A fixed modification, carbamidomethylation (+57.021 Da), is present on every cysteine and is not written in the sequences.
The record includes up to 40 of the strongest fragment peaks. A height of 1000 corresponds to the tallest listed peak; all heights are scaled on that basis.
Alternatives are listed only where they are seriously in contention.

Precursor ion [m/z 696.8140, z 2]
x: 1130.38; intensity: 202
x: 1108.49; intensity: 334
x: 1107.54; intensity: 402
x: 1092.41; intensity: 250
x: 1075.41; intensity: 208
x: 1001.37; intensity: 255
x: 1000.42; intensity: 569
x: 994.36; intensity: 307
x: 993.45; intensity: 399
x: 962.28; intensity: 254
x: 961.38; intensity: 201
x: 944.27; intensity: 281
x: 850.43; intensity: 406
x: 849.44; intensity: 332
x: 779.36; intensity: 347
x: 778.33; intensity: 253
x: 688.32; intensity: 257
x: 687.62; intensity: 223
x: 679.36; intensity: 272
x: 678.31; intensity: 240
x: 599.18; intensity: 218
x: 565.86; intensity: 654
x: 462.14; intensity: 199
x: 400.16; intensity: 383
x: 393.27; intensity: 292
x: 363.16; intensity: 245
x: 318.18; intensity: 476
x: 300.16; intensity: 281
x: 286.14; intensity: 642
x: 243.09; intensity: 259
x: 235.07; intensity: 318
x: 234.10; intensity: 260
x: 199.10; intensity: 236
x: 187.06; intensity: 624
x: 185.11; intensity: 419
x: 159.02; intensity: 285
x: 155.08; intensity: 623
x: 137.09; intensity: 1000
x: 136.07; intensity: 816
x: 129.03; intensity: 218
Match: MMHSNMETLYK[Label:13C(6)15N(2)] - confident, 99%
Precursor mass error: +0.5 ppm; From protein: Protein diaphanous homolog 1 (DIAPH1, O60610); Measured neutral mass: 1391.613 Da
Identified fragments: 155.08 (y1) | 318.18 (y2) | 993.45 (y8) | 1130.38 (y9) | 565.86 (y9^2) | 400.16 (b3) | 962.28 (b8) | 1075.41 (b9) | 137.09 (y1-18) | 300.16 (y2-18) | 944.27 (b8-18) | 235.07 (a2) | 687.62 (precursor-18^2) | 136.07 (Y immonium) | 994.36 (y8+i)

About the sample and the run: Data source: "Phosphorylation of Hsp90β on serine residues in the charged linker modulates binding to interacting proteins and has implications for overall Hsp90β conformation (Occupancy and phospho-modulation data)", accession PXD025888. The sample was prepared from Homo sapiens. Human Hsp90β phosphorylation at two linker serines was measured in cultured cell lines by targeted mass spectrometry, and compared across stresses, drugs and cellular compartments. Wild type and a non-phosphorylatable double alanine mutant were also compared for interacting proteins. Mass spectrometer used: Orbitrap Fusion. MS2 resolution: low (0.5 m/z tolerance).